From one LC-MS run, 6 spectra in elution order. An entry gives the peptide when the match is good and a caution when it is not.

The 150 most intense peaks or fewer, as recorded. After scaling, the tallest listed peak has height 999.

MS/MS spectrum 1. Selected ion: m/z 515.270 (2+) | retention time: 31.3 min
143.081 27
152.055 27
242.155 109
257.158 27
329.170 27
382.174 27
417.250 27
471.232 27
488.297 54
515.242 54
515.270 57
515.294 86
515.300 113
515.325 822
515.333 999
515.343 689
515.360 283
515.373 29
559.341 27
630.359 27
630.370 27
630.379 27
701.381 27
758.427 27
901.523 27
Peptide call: AAEGAAAAAQAK (90%)
Elemental formula: C42H72N14O16; Share of listed intensity explained: 7%; Bonds covered: 5 of 11; Protein match: ADP-ribosylglycohydrolase (CHLRE_11g477950v5, A0A2K3D8I0)
Assigned peaks: 515.270 -> parent(2+), 143.081 -> b2, 382.174 -> b5-18, 417.250 -> y4, 471.232 -> y11-17(2+), 630.359 -> y7, 701.381 -> y8, 758.427 -> y9

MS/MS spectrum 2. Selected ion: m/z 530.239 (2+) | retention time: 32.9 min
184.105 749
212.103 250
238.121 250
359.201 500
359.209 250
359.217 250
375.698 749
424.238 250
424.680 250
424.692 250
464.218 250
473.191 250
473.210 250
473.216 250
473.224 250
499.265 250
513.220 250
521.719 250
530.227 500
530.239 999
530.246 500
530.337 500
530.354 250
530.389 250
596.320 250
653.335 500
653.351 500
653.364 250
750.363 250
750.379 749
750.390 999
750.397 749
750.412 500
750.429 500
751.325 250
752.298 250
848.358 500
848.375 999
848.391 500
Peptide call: NPPGPAS(ph)PSR (95%)
Elemental formula: C41H67N14O17P; Share of listed intensity explained: 41%; Bonds covered: 4 of 9; Protein match: AP2/ERF domain-containing protein (CHLRE_06g278181v5, A0A2K3DP43)
Assigned peaks: 530.239 -> parent(2+), 750.390 -> y8-98, 184.105 -> a2, 375.698 -> y8-98(2+), 359.201 -> y3, 653.335 -> y7-98, 848.358 -> y8, 212.103 -> b2, 424.692 -> y8(2+), 473.216 -> y9(2+), 499.265 -> y5-98, 521.719 -> parent-17(2+), 596.320 -> y6-98, 751.325 -> y7

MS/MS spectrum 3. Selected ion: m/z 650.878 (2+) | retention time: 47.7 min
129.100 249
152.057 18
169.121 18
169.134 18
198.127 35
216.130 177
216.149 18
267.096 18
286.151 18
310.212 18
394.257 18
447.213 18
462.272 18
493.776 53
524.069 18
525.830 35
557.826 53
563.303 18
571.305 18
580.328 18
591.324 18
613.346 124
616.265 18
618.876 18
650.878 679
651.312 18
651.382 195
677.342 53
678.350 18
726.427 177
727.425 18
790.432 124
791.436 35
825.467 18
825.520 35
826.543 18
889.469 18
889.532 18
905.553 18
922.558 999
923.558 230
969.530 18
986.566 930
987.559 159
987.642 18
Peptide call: VSKPVLNM(ox)LQR (90%)
Elemental formula: C56H101N17O16S; Share of listed intensity explained: 53%; Bonds covered: 5 of 10; Protein match: 60S ribosomal protein L7 (CHLRE_12g537800v5, A0A2K3D598)
Assigned peaks: 986.566 -> y8, 650.878 -> parent(2+), 651.382 -> parent(2+) iso1, 726.427 -> y6-64, 613.346 -> y5-64, 790.432 -> y6, 493.776 -> y8(2+), 557.826 -> y9(2+), 677.342 -> y5, 525.830 -> y9-64(2+), 791.436 -> y6 iso1, 286.151 -> y2-17, 563.303 -> y4, 618.876 -> parent-64(2+), 678.350 -> y5 iso1, 727.425 -> y6-64 iso1, 969.530 -> y8-17

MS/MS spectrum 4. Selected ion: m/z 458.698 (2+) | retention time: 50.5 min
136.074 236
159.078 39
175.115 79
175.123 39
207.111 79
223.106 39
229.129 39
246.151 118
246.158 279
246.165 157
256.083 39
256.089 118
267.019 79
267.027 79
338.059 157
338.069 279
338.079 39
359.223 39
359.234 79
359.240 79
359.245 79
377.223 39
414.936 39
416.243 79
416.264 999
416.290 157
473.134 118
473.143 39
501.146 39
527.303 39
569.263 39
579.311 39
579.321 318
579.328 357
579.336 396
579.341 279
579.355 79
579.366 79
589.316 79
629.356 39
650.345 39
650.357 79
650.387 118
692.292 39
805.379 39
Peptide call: (ac)-AS(ph)GYVAAR (80%)
Assigned peaks: 416.264 -> y4, 579.328 -> y5, 246.158 -> y2, 175.123 -> y1, 229.129 -> y2-17, 338.079 -> b3, 473.143 -> a4, 501.146 -> b4

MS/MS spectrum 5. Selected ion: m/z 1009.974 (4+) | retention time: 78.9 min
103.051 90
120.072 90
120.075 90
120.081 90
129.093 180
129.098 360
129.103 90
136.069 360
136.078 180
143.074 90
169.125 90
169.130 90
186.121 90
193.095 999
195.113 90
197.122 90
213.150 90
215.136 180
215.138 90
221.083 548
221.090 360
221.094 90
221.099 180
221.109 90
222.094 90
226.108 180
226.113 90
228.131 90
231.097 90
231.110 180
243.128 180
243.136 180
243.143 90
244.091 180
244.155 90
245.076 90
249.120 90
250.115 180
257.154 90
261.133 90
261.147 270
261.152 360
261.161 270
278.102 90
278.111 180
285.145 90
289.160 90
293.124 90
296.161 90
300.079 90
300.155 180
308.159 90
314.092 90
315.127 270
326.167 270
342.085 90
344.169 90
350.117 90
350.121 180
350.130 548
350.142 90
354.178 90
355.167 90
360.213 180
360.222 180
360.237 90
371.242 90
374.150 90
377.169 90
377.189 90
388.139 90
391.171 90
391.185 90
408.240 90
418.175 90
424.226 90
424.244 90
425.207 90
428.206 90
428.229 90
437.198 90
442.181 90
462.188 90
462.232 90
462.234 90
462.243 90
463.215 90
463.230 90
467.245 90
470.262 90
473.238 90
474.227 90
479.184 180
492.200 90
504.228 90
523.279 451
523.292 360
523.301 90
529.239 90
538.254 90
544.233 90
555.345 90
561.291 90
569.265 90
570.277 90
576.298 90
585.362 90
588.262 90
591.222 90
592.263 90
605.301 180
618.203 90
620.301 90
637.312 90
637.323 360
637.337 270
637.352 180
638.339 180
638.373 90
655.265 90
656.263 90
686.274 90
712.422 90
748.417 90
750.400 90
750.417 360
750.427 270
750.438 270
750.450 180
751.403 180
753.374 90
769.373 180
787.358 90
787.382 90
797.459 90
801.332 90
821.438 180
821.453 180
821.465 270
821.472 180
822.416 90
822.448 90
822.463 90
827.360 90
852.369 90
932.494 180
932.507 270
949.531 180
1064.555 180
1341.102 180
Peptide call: GYEIELARIS(ph)DDEEEDDQGKQPVEFDQAINYVNK (85%)
Elemental formula: C170H259N44O68P; Share of listed intensity explained: 22%; Bonds covered: 13 of 33; Protein match: Histone deacetylase interacting domain-containing protein (CHLRE_03g180800v5, A0A2K3DXQ9)
Assigned peaks: 193.095 -> a2, 350.130 -> b3, 261.152 -> y2, 523.292 -> y4, 750.417 -> y6, 637.337 -> y5, 136.078 -> Y immonium, 360.222 -> y3, 638.339 -> y5 iso1, 821.453 -> y7, 932.494 -> b8, 949.531 -> y8, 1064.555 -> y9, 120.081 -> F immonium, 129.103 -> y1-18, 221.094 -> b2, 388.139 -> internal-EEE, 462.234 -> internal-AINY, 463.215 -> b4, 592.263 -> b5, 620.301 -> y5-17

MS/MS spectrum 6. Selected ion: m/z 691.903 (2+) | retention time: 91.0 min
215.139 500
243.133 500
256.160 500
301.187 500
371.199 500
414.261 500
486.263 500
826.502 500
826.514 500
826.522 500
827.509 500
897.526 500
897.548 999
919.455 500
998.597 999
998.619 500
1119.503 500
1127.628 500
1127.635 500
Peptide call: AALETAVEALLGPK (90%)
Elemental formula: C62H107N15O20; Share of listed intensity explained: 43%; Bonds covered: 5 of 13; Protein match: glutamine--tRNA ligase (CHLRE_14g614900v5, A0A2K3CXL9)
Assigned peaks: 897.548 -> y9, 998.597 -> y10, 301.187 -> y3, 486.263 -> b5, 826.502 -> y8, 827.509 -> y8 iso1, 1127.628 -> y11

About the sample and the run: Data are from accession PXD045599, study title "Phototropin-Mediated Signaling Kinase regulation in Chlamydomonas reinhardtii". Sample source (organism): Chlamydomonas reinhardtii. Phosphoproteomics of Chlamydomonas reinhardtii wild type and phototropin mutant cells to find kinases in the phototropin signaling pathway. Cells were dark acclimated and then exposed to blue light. Enzymatic digestion was performed using trypsin. The peptides were measured on TripleTOF 5600.